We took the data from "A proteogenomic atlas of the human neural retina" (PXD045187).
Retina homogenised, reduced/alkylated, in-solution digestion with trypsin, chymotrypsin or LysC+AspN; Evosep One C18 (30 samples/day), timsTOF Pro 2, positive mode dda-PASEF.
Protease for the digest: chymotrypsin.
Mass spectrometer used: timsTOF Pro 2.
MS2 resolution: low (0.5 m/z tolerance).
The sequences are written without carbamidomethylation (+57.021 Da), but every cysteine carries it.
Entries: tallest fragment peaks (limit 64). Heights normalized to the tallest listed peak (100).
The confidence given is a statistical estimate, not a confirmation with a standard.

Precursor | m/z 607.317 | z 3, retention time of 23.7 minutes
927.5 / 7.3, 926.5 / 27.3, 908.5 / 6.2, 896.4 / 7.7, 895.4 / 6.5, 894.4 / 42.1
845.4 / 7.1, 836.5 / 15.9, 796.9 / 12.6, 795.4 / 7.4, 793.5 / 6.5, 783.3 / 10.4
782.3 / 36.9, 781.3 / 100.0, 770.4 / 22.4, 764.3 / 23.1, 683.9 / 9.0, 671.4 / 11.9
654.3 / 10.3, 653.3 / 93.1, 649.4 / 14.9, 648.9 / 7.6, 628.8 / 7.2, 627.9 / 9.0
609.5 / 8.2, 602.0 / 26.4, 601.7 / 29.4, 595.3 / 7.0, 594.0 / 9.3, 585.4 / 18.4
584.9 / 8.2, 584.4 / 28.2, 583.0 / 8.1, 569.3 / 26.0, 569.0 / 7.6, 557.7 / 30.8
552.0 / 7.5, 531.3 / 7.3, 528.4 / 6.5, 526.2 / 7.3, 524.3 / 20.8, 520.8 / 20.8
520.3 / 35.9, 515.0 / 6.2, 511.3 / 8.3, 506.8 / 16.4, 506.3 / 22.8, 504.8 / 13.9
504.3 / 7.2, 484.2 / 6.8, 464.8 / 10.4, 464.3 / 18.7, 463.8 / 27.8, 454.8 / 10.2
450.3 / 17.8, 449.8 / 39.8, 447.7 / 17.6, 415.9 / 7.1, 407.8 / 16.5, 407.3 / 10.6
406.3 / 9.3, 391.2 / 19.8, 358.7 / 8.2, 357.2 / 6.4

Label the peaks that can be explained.
781.3 y6 | 653.3 y5 | 894.4 y7 | 782.3 y6 iso1 | 520.3 b9²⁺ | 557.7 b14³⁺ | 601.7 p-H2O³⁺ | 584.4 b10²⁺ | 463.8 b8²⁺ | 926.5 b8 | 764.3 y6-NH3 | 770.4 b13²⁺ | 524.3 y4 | 391.2 y6²⁺ | 447.7 y7²⁺ | 407.3 b7²⁺ | 654.3 y5 iso1 | 454.8 b8-H2O²⁺ | 511.3 b9-H2O²⁺ | 648.9 b11²⁺ | 795.4 b7-H2O | 927.5 b8 iso1 | 504.3 y8²⁺ | 895.4 y7 iso1 | 357.2 b3 | 908.5 b8-H2O

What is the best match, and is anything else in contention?
DIKKQAEILQESRMM, almost certain, 99%

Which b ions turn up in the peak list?
b3, b7, b8, b9, b10, b11, b13 and b14.

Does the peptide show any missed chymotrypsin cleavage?
1 missed, following L9.

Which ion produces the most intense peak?
Assignment for m/z 781.3: y6, i.e. the last 6 residues (QESRMM), charge 1+.